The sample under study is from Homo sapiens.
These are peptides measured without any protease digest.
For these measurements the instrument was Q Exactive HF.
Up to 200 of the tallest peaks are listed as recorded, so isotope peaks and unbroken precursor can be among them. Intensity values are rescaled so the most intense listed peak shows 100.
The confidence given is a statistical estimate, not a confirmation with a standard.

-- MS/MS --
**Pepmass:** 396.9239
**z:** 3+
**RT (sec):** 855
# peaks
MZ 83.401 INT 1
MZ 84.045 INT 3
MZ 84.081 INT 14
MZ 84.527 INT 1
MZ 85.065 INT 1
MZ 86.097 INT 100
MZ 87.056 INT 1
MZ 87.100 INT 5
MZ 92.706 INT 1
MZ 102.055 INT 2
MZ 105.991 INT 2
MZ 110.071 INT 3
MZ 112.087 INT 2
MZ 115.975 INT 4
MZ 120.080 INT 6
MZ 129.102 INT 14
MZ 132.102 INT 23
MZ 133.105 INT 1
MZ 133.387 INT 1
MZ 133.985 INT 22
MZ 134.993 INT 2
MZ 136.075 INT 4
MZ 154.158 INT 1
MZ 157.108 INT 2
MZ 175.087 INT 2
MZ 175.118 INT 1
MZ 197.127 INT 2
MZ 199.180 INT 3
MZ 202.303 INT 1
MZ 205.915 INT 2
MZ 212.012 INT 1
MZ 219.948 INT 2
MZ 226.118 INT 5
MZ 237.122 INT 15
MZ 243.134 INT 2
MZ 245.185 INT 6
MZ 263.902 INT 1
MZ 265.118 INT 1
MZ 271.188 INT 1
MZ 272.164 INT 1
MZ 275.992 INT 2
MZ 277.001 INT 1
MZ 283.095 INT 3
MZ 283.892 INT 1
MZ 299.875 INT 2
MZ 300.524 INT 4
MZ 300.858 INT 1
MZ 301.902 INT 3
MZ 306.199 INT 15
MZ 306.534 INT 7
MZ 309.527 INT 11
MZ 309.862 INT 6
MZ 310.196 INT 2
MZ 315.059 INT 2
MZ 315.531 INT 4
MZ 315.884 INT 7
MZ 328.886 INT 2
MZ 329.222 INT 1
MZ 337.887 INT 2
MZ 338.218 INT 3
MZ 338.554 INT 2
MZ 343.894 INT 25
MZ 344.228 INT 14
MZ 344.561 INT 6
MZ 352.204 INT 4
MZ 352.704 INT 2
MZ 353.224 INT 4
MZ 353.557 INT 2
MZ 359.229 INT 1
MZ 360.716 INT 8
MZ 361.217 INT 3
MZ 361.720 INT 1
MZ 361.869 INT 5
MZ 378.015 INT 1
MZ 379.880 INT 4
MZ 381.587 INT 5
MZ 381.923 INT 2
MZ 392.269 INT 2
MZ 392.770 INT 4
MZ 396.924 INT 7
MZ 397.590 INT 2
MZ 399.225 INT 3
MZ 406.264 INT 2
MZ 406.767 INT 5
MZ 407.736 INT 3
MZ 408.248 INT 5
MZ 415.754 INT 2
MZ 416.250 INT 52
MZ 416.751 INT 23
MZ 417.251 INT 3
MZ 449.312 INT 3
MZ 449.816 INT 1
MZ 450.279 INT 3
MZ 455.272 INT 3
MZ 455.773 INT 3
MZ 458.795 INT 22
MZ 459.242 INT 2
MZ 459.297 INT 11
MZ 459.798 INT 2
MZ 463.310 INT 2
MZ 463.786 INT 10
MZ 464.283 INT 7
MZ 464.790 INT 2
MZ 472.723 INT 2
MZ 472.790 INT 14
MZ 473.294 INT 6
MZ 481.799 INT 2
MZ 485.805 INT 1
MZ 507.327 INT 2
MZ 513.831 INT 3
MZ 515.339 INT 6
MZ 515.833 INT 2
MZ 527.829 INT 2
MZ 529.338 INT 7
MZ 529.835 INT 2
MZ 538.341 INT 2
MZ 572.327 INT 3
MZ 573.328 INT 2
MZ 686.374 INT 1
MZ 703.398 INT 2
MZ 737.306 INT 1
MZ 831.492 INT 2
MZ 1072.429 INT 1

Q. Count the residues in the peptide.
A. 9 residues.

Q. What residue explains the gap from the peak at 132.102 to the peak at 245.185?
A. Between the peaks lies a gap of 113.083, matching leucine or isoleucine (L/I), for which the residue mass is 113.084.

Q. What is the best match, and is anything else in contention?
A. RRYLNKILI [98%]

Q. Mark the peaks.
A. 84.081 [K-NH3 immonium], 86.097 [L/I immonium], 87.056 [N immonium], 87.100 [L/I immonium M+1], 112.087 [R-NH3 immonium], 132.102 [y1], 133.105 [y1 M+1], 136.075 [Y immonium], 157.108 [b2++], 245.185 [y2], 352.204 [b5++], 352.704 [b5++ M+1], 396.924 [precursor+++], 407.736 [b6-NH3++], 416.250 [b6++], 416.751 [b6++ M+1], 417.251 [b6++ M+2], 459.242 [b3-NH3], 463.786 [b7-H2O++], 464.283 [b7-H2O++ M+1], 472.790 [b7++], 473.294 [b7++ M+1], 529.338 [b8++], 529.835 [b8++ M+1], 572.327 [b4-NH3], 573.328 [b4-NH3 M+1], 686.374 [b5-NH3], 703.398 [b5], 831.492 [b6]

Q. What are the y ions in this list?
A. y1 and y2.

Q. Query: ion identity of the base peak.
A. m/z 86.097 is assigned as L/I immonium, that is, the immonium ion of leucine or isoleucine.